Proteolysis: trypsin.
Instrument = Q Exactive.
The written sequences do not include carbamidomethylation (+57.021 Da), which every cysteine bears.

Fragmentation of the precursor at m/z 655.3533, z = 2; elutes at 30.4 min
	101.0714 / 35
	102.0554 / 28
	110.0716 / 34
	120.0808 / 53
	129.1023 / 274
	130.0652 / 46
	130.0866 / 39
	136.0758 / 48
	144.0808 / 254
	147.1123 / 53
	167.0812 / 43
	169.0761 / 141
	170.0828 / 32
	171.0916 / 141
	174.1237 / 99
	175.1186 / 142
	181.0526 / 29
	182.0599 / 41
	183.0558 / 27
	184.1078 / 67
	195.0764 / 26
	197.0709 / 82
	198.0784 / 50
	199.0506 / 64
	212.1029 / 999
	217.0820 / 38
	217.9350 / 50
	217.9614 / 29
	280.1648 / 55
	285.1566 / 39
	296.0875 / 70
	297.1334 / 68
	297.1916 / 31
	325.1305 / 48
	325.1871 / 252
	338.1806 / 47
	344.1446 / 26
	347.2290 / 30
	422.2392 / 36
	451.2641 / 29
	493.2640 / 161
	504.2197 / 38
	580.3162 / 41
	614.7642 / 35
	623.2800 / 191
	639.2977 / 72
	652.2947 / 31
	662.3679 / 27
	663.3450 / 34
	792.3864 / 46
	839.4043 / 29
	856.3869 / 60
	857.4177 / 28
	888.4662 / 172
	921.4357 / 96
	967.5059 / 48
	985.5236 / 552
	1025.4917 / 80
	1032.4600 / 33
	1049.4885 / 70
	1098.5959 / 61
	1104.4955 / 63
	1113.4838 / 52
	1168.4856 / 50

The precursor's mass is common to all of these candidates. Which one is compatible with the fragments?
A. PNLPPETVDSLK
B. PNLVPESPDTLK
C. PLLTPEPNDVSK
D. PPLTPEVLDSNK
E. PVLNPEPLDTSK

Candidate A, PNLPPETVDSLK.

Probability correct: 0.99
Peaks accounted for:
  102.06 Imm-E
  129.10 y1-18
  130.09 y1-17
  147.11 y1
  184.11 a2
  195.08 b2-17
  212.10 b2
  297.19 a3
  325.19 b3
  347.23 y3
  422.24 b4
  493.26 y9^2+
  639.30 internal-PPETVD
  662.37 y6
  888.47 y8
  967.51 y9-18
  985.52 y9
  1098.60 y10